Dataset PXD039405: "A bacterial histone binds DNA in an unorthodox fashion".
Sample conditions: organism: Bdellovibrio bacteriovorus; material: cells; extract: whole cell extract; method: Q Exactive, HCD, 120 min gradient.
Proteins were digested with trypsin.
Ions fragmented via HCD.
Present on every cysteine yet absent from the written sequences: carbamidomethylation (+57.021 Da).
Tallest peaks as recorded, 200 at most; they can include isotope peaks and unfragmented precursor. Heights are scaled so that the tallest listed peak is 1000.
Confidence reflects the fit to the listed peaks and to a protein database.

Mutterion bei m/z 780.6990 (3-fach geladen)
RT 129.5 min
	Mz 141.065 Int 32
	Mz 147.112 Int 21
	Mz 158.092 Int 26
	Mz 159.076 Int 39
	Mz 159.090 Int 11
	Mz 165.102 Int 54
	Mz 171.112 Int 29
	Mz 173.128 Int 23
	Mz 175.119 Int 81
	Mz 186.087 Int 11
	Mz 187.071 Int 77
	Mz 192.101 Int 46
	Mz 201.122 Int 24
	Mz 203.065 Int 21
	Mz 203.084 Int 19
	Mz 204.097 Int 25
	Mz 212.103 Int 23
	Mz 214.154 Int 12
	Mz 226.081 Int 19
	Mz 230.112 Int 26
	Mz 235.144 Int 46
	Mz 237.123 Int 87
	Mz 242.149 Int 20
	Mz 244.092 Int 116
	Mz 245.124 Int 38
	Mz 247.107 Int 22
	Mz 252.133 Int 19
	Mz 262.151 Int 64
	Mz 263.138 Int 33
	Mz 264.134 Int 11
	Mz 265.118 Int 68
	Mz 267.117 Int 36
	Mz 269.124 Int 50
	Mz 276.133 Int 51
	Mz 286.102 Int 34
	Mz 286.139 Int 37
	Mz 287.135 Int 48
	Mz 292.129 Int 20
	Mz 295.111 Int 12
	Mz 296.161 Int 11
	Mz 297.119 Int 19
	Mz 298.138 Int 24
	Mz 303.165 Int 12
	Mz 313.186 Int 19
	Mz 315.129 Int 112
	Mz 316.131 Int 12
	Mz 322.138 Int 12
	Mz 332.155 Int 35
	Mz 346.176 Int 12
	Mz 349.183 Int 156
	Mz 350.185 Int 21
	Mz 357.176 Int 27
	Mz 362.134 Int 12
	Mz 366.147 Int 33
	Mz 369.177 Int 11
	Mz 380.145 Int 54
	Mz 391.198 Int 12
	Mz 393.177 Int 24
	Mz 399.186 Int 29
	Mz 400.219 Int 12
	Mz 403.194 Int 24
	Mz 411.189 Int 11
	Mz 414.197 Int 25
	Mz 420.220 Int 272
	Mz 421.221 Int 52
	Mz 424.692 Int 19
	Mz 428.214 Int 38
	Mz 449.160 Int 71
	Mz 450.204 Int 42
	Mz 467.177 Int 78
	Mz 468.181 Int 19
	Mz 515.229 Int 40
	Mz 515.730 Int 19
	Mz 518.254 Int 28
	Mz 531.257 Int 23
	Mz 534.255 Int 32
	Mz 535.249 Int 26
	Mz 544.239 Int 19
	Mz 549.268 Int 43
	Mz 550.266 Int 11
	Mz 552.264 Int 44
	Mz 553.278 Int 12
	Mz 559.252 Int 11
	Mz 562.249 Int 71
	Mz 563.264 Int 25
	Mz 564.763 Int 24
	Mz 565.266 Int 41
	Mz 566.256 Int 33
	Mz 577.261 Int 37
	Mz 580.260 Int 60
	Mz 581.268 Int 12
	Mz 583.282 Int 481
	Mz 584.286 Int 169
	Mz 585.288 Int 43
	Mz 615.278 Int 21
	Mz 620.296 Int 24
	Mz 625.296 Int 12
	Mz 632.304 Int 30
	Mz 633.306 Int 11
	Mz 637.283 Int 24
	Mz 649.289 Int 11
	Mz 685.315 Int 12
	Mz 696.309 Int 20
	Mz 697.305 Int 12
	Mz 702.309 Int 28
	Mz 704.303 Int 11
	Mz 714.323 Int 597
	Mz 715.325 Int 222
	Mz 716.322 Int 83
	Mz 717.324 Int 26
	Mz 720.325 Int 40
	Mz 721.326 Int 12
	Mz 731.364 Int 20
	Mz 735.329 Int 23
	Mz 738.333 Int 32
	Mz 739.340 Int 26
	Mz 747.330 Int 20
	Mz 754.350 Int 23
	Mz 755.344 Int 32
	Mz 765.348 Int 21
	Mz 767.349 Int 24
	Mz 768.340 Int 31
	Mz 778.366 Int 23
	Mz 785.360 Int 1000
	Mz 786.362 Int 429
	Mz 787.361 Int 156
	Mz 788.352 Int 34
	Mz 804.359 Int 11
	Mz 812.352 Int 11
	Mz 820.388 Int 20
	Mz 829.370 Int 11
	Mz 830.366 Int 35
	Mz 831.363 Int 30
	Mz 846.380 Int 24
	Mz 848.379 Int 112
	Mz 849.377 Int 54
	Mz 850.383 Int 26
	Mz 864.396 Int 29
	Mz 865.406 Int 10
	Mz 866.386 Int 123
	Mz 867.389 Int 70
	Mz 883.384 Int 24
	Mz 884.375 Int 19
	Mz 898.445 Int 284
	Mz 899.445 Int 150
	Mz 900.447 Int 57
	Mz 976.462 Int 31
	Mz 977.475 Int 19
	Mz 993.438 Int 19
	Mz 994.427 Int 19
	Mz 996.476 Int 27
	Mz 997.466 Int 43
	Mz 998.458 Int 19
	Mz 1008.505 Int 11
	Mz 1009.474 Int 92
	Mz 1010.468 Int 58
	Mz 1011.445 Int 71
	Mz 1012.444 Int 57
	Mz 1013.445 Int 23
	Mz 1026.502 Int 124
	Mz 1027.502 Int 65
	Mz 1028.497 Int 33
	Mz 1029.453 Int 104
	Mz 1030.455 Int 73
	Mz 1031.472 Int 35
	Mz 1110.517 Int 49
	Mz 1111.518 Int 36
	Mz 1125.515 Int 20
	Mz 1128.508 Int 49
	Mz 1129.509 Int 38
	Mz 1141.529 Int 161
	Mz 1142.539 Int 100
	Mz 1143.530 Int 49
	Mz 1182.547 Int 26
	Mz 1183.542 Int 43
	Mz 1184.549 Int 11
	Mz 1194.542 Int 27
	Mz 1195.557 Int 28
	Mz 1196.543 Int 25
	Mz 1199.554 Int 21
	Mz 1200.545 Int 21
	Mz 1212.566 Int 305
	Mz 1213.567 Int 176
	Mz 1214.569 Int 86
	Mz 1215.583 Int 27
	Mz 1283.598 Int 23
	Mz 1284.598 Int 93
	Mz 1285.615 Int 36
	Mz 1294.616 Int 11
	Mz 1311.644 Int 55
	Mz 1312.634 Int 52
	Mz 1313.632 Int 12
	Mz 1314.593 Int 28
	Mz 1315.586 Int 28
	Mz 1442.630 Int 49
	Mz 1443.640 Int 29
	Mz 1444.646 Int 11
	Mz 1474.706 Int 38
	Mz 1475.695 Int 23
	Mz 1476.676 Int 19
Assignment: YTDSIGTQYVADQLAMYASSR, probability 99%
Modified residues: none | Theoretical neutral mass: 2339.0740 Da | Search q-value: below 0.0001 | Source protein: enoyl-CoA hydratase (B9G79_09875, A0A1Z3N8R3) | Residues: 674-694 | Organism: Bdellovibrio bacteriovorus | Observed mass: 2339.075 Da
Annotation: 175.119 [y1], 262.151 [y2], 349.183 [y3], 420.220 [y4], 583.282 [y5], 714.323 [y6], 785.360 [y7], 898.445 [y8], 1026.502 [y9], 1141.529 [y10], 1212.566 [y11], 1311.644 [y12], 1474.706 [y13], 265.118 [b2], 380.145 [b3], 467.177 [b4], 580.260 [b5], 637.283 [b6], 738.333 [b7], 866.386 [b8], 1029.453 [b9], 1199.554 [b11], 1314.593 [b12], 1442.630 [b13], 158.092 [y1-NH3], 245.124 [y2-NH3], 332.155 [y3-NH3], 403.194 [y4-NH3], 565.266 [y5-H2O], 566.256 [y5-NH3], 696.309 [y6-H2O], 767.349 [y7-H2O], 768.340 [y7-NH3], 1009.474 [y9-NH3], 1294.616 [y12-NH3], 247.107 [b2-H2O], 362.134 [b3-H2O], 562.249 [b5-H2O], 720.325 [b7-H2O], 848.379 [b8-H2O], 1011.445 [b9-H2O], 1110.517 [b10-H2O], 237.123 [a2], 552.264 [a5], 141.065 [GT-H2O internal], 159.076 [GT internal], 171.112 [IG internal], 173.128 [SI-CO internal], 187.071 [AD internal], 201.122 [SI internal], 203.065 [DS internal], 203.084 [AM internal], 212.103 [TQ-H2O internal], 214.154 [QL-CO internal], 230.112 [TQ internal], 235.144 [YV-CO internal], 242.149 [QL internal], 244.092 [DQ internal], 263.138 [YV internal], 264.134 [QY-CO internal], 267.117 [MY-CO internal], 269.124 [GTQ-H2O internal], 286.139 [VAD internal], 287.135 [GTQ internal], 292.129 [QY internal], 295.111 [MY internal], 313.186 [QLA internal], 315.129 [ADQ internal], 322.138 [YAS internal], 357.176 [DQL internal], 366.147 [AMY internal], 391.198 [QYV internal], 393.177 [TQY internal], 400.219 [IGTQ internal], 414.197 [VADQ internal], 428.214 [ADQL internal], 316.131 [ADQ internal 13C], 350.185 [y3 13C], 421.221 [y4 13C], 468.181 [b4 13C], 581.268 [b5 13C], 584.286 [y5 13C], 585.288 [y5 13C2], 715.325 [y6 13C], 716.322 [y6 13C2], 717.324 [y6 13C3], 721.326 [b7-H2O 13C], 739.340 [b7 13C], 786.362 [y7 13C], 787.361 [y7 13C2], 849.377 [b8-H2O 13C], 850.383 [b8-H2O 13C2], 867.389 [b8 13C], 899.445 [y8 13C], 900.447 [y8 13C2], 1012.444 [b9-H2O 13C], 1013.445 [b9-H2O 13C2], 1027.502 [y9 13C], 1028.497 [y9 13C2], 1030.455 [b9 13C], 1111.518 [b10-H2O 13C], 1142.539 [y10 13C], 1213.567 [y11 13C], 1214.569 [y11 13C2], 1315.586 [b12 13C], 1443.640 [b13 13C], 1444.646 [b13 13C2]
Likely co-fragmented peptide: FQTWLEEWYEK, charge 2, m/z 779.87; its peaks: 147.112 [y1], 276.133 [b2], 563.264 [b4], 625.296 [y4], 883.384 [y6], 1182.547 [y8], 1283.598 [y9]